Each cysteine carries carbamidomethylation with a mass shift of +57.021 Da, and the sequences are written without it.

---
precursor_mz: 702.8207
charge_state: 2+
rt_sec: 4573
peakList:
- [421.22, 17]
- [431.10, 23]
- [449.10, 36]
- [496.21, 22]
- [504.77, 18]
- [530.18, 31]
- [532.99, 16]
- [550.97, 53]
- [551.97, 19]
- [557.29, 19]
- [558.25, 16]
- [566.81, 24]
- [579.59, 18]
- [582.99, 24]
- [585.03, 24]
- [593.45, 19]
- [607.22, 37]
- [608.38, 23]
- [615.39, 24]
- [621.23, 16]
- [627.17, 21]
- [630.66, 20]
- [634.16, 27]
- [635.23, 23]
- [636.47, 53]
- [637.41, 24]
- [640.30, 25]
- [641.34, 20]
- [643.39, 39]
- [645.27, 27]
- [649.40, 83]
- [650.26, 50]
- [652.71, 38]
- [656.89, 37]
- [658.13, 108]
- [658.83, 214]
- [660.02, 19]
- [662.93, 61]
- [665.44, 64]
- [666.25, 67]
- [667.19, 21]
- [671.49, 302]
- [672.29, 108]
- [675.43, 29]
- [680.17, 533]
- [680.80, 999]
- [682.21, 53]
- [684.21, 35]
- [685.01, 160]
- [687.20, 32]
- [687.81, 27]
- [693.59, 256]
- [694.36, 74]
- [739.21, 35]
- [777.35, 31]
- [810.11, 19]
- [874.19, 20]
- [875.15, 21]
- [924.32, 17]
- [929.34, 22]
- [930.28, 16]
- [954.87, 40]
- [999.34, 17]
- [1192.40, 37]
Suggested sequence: FADFNAGWYASR, 90%
Mods: none; Chemical formula: C66H85N17O18; Monoisotopic mass: 1403.6258 Da; Mass error: +0.7 ppm; Backbone bonds with an ion: 3 of 11; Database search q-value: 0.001; Residues the ladder does not order: F1-A6, Y9-R12
Identified fragments: 496.21 -> y4, 682.21 -> y5, 739.21 -> y6, 666.25 -> b6, 649.40 -> b6-NH3, 693.59 -> precursor-H2O++, 667.19 -> b6 13C

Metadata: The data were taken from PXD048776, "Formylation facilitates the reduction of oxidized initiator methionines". The sample was taken from Escherichia coli. The sample: method: C18 nanoLC, Orbitrap Fusion Lumos, positive mode, DDA CID. Protein digestion was performed with trypsin. Ions fragmented via CID. Fragment m/z values are accurate only to about 0.5.